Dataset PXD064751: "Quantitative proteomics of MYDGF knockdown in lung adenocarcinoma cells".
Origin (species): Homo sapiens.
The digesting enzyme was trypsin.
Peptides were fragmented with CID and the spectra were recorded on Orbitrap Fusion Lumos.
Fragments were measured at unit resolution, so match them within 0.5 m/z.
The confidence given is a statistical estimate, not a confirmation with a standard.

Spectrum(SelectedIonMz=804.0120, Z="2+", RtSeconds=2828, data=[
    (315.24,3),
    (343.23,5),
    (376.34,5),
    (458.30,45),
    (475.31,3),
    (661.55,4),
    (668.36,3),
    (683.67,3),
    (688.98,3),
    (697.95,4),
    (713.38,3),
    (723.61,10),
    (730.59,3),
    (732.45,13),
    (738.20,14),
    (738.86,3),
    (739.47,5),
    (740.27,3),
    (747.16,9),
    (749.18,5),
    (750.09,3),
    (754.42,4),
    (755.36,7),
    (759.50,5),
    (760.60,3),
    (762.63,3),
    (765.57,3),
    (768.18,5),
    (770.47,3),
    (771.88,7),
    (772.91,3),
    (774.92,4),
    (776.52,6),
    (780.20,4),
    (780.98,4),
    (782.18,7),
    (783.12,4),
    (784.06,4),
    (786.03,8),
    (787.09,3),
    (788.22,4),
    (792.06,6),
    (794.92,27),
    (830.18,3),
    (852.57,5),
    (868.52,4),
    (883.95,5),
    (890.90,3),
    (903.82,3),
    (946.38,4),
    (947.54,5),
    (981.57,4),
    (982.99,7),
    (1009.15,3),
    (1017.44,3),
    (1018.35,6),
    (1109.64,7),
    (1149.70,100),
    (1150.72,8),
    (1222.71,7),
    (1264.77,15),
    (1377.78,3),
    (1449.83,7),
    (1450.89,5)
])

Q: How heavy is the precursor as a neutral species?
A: First m/z − 1.00728, then × 2: 1606.009 Da.

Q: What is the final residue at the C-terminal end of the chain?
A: R, arginine.

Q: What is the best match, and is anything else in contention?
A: (tmt)-IDPTVLLGALPLR
Confidence in the match: 0.99

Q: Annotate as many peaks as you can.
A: 315.24 -> a1, 343.23 -> b1, 458.30 -> b2, 739.47 -> y7, 755.36 -> b5, 794.92 -> precursor-H2O++, 852.57 -> y8, 868.52 -> b6, 981.57 -> b7, 1109.64 -> b9, 1149.70 -> y11, 1150.72 -> y11 isotope, 1222.71 -> b10, 1264.77 -> y12